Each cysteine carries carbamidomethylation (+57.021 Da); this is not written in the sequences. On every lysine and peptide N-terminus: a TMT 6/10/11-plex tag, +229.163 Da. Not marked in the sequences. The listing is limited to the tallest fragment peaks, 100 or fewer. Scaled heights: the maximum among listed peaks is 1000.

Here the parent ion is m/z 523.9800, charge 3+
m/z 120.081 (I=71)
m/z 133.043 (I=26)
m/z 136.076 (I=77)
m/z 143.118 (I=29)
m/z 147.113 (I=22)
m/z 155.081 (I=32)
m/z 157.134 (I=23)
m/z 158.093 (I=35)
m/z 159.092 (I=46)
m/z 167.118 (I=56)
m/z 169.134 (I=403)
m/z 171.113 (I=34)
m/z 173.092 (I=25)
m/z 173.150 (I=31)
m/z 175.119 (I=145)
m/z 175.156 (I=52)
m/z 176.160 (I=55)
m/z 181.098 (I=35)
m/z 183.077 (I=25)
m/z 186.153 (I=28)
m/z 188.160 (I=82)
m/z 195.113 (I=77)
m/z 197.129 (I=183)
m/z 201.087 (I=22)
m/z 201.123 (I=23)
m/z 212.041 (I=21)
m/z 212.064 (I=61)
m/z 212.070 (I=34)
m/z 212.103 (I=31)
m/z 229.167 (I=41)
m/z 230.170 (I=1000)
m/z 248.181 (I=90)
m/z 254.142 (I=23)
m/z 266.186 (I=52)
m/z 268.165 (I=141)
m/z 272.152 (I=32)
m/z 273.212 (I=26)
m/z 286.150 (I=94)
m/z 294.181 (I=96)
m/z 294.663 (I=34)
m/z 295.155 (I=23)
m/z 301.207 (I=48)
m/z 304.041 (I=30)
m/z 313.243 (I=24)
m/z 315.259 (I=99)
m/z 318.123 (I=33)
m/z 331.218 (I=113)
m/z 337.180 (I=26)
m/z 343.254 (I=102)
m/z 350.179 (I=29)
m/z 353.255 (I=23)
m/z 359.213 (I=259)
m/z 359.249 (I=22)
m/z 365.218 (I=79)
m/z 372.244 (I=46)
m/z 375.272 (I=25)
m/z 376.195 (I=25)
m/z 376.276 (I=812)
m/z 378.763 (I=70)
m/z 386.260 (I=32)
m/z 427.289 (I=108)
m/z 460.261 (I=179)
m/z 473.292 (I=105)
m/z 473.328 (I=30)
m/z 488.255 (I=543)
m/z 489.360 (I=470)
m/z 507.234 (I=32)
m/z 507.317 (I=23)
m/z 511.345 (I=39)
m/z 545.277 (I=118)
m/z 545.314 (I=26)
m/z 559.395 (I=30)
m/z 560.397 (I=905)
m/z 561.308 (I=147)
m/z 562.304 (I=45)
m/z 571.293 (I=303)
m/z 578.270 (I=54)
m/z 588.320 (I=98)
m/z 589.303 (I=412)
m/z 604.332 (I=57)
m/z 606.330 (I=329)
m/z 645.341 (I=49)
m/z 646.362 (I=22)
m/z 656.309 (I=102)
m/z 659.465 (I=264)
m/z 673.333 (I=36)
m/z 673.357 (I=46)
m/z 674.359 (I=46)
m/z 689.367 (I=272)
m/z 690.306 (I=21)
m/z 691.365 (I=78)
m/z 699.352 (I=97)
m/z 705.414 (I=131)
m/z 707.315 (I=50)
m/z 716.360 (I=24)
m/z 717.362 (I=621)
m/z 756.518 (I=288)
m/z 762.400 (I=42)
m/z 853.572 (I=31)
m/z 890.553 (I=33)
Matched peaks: {"y1": 376.276, "y2": 489.360, "y3": 560.397, "y4": 659.465, "y5": 756.518, "y5²⁺": 378.763, "y6": 853.572, "y6²⁺": 427.289, "b1": 359.213, "b2": 488.255, "b3": 589.303, "b4": 717.362, "y1-NH3": 359.249, "b3-H2O": 571.293, "b4-H2O": 699.352, "a1": 331.218, "a2": 460.261, "a3": 561.308, "a4": 689.367, "int. VA-CO": 143.118, "int. PP-CO": 167.118, "int. PV-CO": 169.134, "int. VA": 171.113, "int. PP": 195.113, "int. PV": 197.129, "int. PVA": 268.165, "int. PPV": 294.181, "int. PPVA": 365.218, "tag ion": 230.170}
Proposed sequence: EETQPPVALK
Reliability: 99%
Elemental formula: C65[13C]8H122N14[15N]2O21; Calculated mass: 1568.9180 Da; Error: +0.1 ppm; Backbone bonds with an ion: 9 of 9; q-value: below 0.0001; Source protein: SERPINE1 mRNA-binding protein 1 (Serbp1, Q9CY58)

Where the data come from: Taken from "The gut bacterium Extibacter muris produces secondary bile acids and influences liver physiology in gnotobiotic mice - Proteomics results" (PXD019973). Sample: Mus musculus. Sample conditions: material: liver. Proteins were proteolysed with trypsin. For these measurements the instrument was Q Exactive HF.